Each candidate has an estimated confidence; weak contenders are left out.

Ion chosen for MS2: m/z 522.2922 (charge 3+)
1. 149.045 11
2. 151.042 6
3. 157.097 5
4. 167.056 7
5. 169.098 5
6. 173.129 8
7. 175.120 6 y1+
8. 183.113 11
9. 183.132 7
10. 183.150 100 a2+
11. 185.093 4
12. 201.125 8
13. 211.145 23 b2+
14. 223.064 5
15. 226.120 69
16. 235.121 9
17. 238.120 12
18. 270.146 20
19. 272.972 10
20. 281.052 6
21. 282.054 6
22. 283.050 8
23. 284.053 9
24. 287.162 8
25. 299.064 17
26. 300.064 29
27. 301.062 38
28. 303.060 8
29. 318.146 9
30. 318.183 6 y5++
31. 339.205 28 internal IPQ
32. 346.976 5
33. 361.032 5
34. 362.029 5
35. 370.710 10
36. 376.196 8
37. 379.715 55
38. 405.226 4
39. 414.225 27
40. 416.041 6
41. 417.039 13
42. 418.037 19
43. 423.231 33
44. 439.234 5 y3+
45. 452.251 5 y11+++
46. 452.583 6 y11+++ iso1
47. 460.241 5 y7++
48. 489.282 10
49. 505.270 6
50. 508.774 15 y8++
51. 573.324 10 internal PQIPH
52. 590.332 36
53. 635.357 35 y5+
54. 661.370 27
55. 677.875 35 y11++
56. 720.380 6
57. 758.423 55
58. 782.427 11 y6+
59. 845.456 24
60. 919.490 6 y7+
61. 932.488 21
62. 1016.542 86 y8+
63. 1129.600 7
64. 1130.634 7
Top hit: PIPQIPHFPVYTR (near certain, 99%)
Monoisotopic mass: 1563.8562 Da

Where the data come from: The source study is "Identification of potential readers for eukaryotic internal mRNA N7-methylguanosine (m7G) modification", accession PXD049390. The material is from Homo sapiens. Conditions of this sample: strain: HepG2; material: cell lysate; extract: biotinylated RNA probe streptavidin pull-down; fraction: gel band 01. The protease here was trypsin. Measurements were performed with Orbitrap Fusion Lumos as the instrument.